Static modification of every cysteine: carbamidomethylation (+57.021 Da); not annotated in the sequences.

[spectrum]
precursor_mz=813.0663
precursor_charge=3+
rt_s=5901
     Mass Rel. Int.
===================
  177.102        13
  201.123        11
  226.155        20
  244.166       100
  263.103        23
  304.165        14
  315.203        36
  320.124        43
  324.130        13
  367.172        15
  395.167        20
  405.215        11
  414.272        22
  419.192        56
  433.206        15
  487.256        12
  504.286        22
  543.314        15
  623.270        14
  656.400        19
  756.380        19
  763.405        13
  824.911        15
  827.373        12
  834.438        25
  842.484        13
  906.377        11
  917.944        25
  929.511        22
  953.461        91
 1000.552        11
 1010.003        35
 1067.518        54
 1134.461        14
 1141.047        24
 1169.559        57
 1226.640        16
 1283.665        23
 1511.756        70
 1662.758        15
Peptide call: VGFDIAADHPMGPEASWLEVAPK
Certainty: confident, 99%
Mods: none | Elemental formula: C111H165N27O33S | Theoretical neutral mass: 2436.1784 Da | Intensity explained: 82% | Bond coverage: 18 of 22 | Source protein: Uncharacterized protein YetH (yetH, O31535) | Location: 26-48 | Measured neutral mass: 2436.177 Da | Stretches of unproven order: A7-D8, P10-M11, P13-E14, P22-K23
Marked peaks: 226.155 (y2-H2O); 244.166 (y2); 263.103 (internal FD); 304.165 (b3); 315.203 (y3); 320.124 (internal GFD); 324.130 (internal ADH); 395.167 (internal AADH); 414.272 (y4); 419.192 (b4); 433.206 (internal GFDI); 543.314 (y5); 656.400 (y6); 756.380 (y14 2+); 824.911 (y15 2+); 842.484 (y7); 917.944 (y17 2+); 929.511 (y8); 953.461 (y18 2+); 1000.552 (y9); 1010.003 (y19 2+); 1067.518 (y20 2+); 1141.047 (y21 2+); 1169.559 (y22 2+); 1226.640 (y11); 1283.665 (y12); 1511.756 (y14)

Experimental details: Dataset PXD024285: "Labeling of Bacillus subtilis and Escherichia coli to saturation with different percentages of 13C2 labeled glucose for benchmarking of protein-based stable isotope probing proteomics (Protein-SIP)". Organisms in this study: Escherichia coli and Bacillus subtilis subsp. subtilis 6051-HGW. The digestion used trypsin. The spectra come from Q Exactive Plus, and fragmentation was by HCD.